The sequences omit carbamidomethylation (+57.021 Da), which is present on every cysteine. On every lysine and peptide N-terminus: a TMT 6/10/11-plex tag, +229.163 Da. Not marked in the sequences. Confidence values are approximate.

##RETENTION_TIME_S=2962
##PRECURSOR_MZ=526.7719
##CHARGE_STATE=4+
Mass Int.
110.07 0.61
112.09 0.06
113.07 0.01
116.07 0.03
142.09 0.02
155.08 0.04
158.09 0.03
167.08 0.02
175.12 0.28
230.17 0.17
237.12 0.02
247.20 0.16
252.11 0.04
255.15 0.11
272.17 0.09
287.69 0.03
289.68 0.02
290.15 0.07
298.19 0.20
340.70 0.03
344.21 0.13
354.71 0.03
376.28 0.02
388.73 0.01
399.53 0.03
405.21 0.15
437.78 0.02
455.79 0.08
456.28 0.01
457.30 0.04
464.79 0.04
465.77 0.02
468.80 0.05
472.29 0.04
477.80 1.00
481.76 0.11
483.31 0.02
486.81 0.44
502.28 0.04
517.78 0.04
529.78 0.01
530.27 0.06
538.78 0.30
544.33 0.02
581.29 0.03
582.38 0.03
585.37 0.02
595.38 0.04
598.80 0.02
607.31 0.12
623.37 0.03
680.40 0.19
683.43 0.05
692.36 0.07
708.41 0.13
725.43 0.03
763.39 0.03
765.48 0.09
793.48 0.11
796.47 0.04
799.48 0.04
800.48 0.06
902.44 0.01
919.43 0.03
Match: NIS(+79.97)PGLHNGEKEDR (99%)
Modified residues: phosphorylation on S3
Monoisotopic mass: 2103.0516 Da
Explained intensity: 46%
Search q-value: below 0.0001
From protein: 1-phosphatidylinositol 3-phosphate 5-kinase (Pikfyve, Q9Z1T6)
Residues: 1546-1559
Taxon: Mus musculus
Measured neutral mass: 2103.058 Da
Annotation:
* 110.07 = H immonium
* 112.09 = R-NH3 immonium
* 155.08 = int PG
* 158.09 = y1-NH3
* 175.12 = y1
* 230.17 = intact tag
* 252.11 = int HN
* 290.15 = y2
* 344.21 = b1
* 388.73 = y4++
* 405.21 = y8+++
* 457.30 = b2
* 465.77 = b7-H3PO4++
* 481.76 = y6++
* 502.28 = parent-H3PO4++++
* 529.78 = y7-H2O++
* 530.27 = y7-NH3++
* 538.78 = y7++
* 544.33 = int GEK
* 598.80 = y8-NH3++
* 607.31 = y8++
* 623.37 = b4-H3PO4
* 680.40 = b5-H3PO4
* 692.36 = y10++
* 793.48 = b6-H3PO4

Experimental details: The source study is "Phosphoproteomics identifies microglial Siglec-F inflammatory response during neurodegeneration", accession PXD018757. The sample was prepared from Mus musculus. Phosphoproteomics of mouse models of neurodegeneration (CK-p25, 5XFAD, Tau P301S) in hippocampus and cortex, compared with wild-type or control mice. TMT-multiplexed peptides were enriched for phosphotyrosine, MAPK/CDK substrate motifs or global phosphopeptides. Conditions of this sample: method: TMT labelled, phosphopeptide enrichment, LC-MS/MS. Enzyme: trypsin. Fragmentation was done with HCD.